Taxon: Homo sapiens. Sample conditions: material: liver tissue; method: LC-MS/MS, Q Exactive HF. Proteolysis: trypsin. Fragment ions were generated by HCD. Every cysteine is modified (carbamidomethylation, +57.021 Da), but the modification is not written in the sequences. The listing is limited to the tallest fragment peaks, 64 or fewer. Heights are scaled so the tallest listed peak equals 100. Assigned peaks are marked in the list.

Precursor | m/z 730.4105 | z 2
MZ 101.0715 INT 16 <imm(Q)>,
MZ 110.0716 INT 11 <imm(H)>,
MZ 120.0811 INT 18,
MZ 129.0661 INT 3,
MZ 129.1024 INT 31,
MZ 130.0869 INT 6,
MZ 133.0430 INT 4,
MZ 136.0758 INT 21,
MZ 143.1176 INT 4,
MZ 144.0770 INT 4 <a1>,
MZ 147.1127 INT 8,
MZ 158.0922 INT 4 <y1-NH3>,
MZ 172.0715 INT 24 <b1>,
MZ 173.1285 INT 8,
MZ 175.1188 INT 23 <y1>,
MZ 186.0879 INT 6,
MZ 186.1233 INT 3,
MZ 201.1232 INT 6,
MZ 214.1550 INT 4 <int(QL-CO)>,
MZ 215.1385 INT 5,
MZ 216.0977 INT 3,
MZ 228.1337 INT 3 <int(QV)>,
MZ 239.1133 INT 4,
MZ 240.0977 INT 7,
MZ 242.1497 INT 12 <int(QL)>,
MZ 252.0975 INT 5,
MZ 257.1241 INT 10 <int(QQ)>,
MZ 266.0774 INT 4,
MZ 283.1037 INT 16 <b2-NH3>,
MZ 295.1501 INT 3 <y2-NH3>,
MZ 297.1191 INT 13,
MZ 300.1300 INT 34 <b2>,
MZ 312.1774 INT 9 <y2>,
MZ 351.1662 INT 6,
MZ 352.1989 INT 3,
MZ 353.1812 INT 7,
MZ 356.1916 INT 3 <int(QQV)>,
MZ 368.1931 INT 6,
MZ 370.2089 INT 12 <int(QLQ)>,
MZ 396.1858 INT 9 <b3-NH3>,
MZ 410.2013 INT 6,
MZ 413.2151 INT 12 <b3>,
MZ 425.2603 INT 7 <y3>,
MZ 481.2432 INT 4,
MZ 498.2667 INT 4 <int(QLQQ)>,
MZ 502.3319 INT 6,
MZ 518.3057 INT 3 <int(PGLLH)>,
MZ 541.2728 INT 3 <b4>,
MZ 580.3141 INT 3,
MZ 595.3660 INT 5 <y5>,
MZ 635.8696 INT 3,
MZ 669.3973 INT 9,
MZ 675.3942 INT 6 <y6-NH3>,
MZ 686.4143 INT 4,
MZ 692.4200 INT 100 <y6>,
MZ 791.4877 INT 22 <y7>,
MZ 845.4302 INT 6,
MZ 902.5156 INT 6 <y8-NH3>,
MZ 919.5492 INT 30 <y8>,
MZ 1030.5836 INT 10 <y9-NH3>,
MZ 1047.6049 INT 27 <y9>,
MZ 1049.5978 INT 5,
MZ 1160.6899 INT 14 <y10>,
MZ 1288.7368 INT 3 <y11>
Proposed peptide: (+43.01)-QQLQQVPGLLHR
Confidence: confident
Not ruled out: n/a
Chemical formula: C63H106N22O18
Calculated monoisotopic mass: 1458.8055 Da
Bond coverage: 10 of 11
Precursor neutral mass: 1458.806 Da
Residues the ladder does not order: G8-L9